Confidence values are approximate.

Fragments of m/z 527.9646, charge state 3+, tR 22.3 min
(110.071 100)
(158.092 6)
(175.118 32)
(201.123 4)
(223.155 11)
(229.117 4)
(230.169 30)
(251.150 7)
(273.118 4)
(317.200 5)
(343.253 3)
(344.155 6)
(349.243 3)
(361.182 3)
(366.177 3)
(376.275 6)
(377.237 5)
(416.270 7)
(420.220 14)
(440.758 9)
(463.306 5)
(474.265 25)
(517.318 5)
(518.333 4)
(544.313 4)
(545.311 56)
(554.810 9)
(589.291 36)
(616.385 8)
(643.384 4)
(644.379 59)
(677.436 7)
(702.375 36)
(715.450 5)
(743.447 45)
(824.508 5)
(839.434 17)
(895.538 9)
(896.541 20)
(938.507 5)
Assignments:
- 175.118: y1 +R
- 361.182: y3 +AD
- 474.265: y4 +I
- 589.291: y5 +D
- 702.375: y6 +I
- 839.434: y7 +H
- 420.220: y7^2
- 938.507: y8 +V
- 317.200: b1 +(tmt)-S
- 416.270: b2 +V
- 545.311: b3 +E
- 644.379: b4 +V
- 743.447: b5 +V
- 440.758: b6^2 +H
- 554.810: b8^2 +ID
- 158.092: y1-17
- 273.118: y2-17
- 344.155: y3-17
- 517.318: a3
- 616.385: a4
- 715.450: a5
- 201.123: internal VE-28
- 223.155: internal HI-28
- 229.117: internal VE
- 251.150: internal HI
- 366.177: internal HID
- 110.071: imm H
- 230.169: cleaved tag
First choice: (tmt)-SVEVVHIDIADR
Chance of being right: 99%
Chemical formula: C66[13C]4H117N18[15N]O22; Precursor error: -0.3 ppm; Explained intensity: 88%; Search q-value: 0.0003; Measured neutral mass: 1580.872 Da; Stretches of unproven order: A10-D11

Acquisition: Sampled organism(s): Gallus gallus. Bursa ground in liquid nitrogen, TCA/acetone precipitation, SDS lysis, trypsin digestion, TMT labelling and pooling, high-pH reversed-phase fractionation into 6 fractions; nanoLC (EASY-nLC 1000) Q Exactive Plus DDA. Conditions of this sample: strain: specific-pathogen-free chicken; material: bursa of Fabricius; fraction: 5. Protein digestion was performed with trypsin. How were the spectra acquired? On Q Exactive Plus, using HCD.